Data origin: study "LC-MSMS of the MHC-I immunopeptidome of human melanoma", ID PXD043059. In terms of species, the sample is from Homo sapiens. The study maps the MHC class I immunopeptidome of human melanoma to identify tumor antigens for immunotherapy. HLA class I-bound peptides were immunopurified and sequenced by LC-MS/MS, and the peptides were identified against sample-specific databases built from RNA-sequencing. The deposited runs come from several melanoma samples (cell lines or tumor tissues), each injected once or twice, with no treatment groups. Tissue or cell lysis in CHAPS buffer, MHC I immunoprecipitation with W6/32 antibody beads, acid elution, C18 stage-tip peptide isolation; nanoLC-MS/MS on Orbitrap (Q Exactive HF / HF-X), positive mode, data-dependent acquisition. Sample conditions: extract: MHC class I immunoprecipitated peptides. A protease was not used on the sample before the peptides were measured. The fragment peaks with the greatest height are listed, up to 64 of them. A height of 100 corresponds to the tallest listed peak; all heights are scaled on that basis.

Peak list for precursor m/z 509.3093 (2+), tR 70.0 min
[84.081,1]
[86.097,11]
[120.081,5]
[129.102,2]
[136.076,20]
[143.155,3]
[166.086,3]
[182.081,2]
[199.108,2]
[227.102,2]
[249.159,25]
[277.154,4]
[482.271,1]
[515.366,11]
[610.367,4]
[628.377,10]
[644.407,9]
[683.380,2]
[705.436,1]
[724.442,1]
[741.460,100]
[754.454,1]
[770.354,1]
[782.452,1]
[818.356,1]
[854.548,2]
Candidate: YLPEVRKI (98%)
PTMs: none
Formula: C48H80N12O12
Theoretical neutral mass: 1016.6019 Da
Error: +2.1 ppm
Share of listed intensity explained: 85%
Backbone bonds with an ion: 4 of 7
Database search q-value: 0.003
Source protein: Tubby-related protein 4 (TULP4, Q9NRJ4)
Protein's organism: Homo sapiens
Observed mass: 1016.604 Da
Assigned peaks:
84.081 imm(K-NH3)
86.097 imm(L/I)
136.076 imm(Y)
199.108 int PE-CO
227.102 int PE
249.159 a_2
277.154 b_2
482.271 int PEVR
515.366 y_4
610.367 int PEVRK
644.407 y_5
741.460 y_6
854.548 y_7